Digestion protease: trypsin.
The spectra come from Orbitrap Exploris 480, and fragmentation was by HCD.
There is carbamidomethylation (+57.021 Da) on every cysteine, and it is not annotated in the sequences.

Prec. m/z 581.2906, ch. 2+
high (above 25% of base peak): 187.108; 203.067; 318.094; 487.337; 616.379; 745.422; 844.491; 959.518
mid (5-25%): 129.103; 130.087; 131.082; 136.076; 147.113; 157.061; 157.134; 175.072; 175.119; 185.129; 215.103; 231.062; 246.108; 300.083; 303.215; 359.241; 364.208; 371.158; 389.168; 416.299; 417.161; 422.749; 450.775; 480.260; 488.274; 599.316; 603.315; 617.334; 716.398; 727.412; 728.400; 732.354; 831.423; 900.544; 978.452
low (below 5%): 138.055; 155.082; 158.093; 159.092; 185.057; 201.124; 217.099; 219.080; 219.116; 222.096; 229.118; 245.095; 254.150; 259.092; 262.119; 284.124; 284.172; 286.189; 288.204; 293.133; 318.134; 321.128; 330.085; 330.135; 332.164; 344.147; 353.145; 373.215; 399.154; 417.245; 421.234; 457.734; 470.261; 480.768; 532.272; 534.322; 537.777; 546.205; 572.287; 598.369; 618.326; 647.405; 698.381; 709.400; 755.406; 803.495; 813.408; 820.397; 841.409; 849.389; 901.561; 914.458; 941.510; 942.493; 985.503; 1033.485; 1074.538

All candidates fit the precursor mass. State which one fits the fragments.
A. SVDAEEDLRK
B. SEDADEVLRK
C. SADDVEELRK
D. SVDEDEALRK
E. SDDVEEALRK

SDDVEEALRK, listed as E. b and y ions with a match: 6 for A, 5 for B, 5 for C, 9 for D and 17 for E.

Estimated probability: 0.99
Fragment annotation: 129.103 = y1-H2O | 130.087 = y1-NH3 | 147.113 = y1 | 157.134 = internal AL-CO | 175.072 = a2 | 185.057 = b2-H2O | 185.129 = internal AL | 187.108 = internal DV-CO | 201.124 = internal VE-CO | 203.067 = b2 | 215.103 = internal DV | 229.118 = internal VE | 231.062 = internal DD | 259.092 = internal EE | 286.189 = y2-NH3 | 300.083 = b3-H2O | 303.215 = y2 | 318.094 = b3 | 344.147 = internal DVE | 364.208 = y6-H2O(2+) | 373.215 = y6(2+) | 389.168 = a4 | 399.154 = b4-H2O | 416.299 = y3 | 417.161 = b4 | 422.749 = y7(2+) | 480.260 = y8(2+) | 487.337 = y4 | 537.777 = y9(2+) | 546.205 = b5 | 572.287 = p-H2O(2+) | 598.369 = y5-H2O | 616.379 = y5 | 727.412 = y6-H2O | 728.400 = y6-NH3 | 745.422 = y6 | 844.491 = y7 | 941.510 = y8-H2O | 942.493 = y8-NH3 | 959.518 = y8 | 1074.538 = y9